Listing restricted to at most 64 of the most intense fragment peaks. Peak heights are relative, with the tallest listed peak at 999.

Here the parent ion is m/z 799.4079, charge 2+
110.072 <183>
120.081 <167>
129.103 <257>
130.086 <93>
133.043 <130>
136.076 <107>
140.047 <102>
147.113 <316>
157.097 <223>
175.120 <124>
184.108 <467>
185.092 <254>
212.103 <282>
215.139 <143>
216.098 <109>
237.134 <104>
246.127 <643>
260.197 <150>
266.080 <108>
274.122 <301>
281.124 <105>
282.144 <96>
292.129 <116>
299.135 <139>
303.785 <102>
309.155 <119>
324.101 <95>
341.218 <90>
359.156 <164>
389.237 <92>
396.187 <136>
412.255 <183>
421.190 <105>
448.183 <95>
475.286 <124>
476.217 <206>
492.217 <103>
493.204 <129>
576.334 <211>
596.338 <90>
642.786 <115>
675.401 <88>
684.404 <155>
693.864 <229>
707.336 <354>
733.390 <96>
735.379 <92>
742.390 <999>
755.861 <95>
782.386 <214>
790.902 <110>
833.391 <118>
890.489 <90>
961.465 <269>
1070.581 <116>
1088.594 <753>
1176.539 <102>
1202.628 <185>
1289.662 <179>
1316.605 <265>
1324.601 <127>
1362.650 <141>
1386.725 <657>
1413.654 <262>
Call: NPPSNPTNTVTNTLK
Reliability: 90%
Mods: none | Elemental formula: C67H112N20O25 | Calculated monoisotopic mass: 1596.8107 Da | Precursor error: -5.9 ppm | Explained intensity: 56% | Backbone bonds with an ion: 11 of 14 | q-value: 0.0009 | Source protein: Uncharacterized protein LOC116292841 (LOC116292841, A0A6P8HM35) | Neutral mass: 1596.801 Da | Residues whose order the peaks leave open: P6-T7, N8-T9, N12-T13
Marked peaks: y1 at 147.113; y2 at 260.197; y4 at 475.286; y5 at 576.334; y6 at 675.401; y8 at 890.489; y10 at 1088.594; y11 at 1202.628; y12 at 1289.662; y13 at 1386.725; y13^2+ at 693.864; y14^2+ at 742.390; b2 at 212.103; b3 at 309.155; b4 at 396.187; y1-18 at 129.103; y1-17 at 130.086; y10-18 at 1070.581; y14-18^2+ at 733.390; b3-17 at 292.129; b5-18 at 492.217; b5-17 at 493.204; a2 at 184.108; parent-17^2+ at 790.902; internal PS-28 at 157.097; internal PS at 185.092; internal TL at 215.139; internal TN at 216.098; internal PSN-18 at 281.124; internal PPS at 282.144; internal PSN at 299.135

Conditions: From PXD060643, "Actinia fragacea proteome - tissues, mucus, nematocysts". In terms of species, the sample is from Actinia fragacea. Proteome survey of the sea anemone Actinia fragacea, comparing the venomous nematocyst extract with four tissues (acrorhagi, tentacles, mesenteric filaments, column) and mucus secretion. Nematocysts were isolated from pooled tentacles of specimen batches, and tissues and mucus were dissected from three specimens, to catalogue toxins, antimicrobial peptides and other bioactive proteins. Recorded for this sample: extract: SDT buffer protein extract, trypsin digest. Proteolysis: trypsin. MS/MS on Q Exactive HF, fragmentation by HCD.